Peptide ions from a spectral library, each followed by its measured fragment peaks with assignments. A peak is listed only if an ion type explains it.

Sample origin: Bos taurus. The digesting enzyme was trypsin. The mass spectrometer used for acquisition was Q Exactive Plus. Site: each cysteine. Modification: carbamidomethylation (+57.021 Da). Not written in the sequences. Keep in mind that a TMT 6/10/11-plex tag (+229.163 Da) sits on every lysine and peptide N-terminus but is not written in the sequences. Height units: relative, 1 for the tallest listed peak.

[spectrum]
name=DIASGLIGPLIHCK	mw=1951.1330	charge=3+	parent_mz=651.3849
m/z,intensidade,atribuição
110.071,0.466,H immonium
133.043,0.015,C(cam) immonium
143.118,0.017,internal-GL-CO
155.081,0.191,internal-GP
171.113,0.020,internal-GL
183.149,0.143,internal-PL-CO
211.144,0.102,internal-PL
223.155,0.031,internal-IH-CO
230.170,0.340,tag ion
251.149,0.046,internal-IH
268.164,0.140,internal-IGP
270.101,0.015,internal-HC-CO
298.096,0.063,internal-HC
324.229,0.014,internal-PLI
337.185,0.373,y(3)^2
345.196,0.146,b(1)
376.275,0.307,y(1)
381.247,0.020,internal-LIGP
393.729,0.118,y(4)^2
430.286,0.054,a(2)
450.274,0.042,y(5)^2
458.280,0.099,b(2)
498.797,0.086,y(6)^2
527.307,0.135,y(7)^2
529.315,0.127,b(3)
536.305,0.618,y(2)
583.845,0.021,y(8)^2
584.348,0.027,y(8)^2 M+1
616.348,0.093,b(4)
645.372,0.029,p-H2O^3
655.361,0.060,b(5)-H2O
673.367,1.000,b(5)
708.928,0.016,b(12)^2
758.458,0.170,a(6)
786.453,0.717,b(6)
871.538,0.016,a(7)
899.536,0.255,b(7)
956.560,0.325,b(8)
996.582,0.052,y(6)
1053.610,0.123,b(9)
1138.697,0.017,a(10)
1166.688,0.077,b(10)
1279.768,0.034,b(11)
Reliability: almost certain, 99%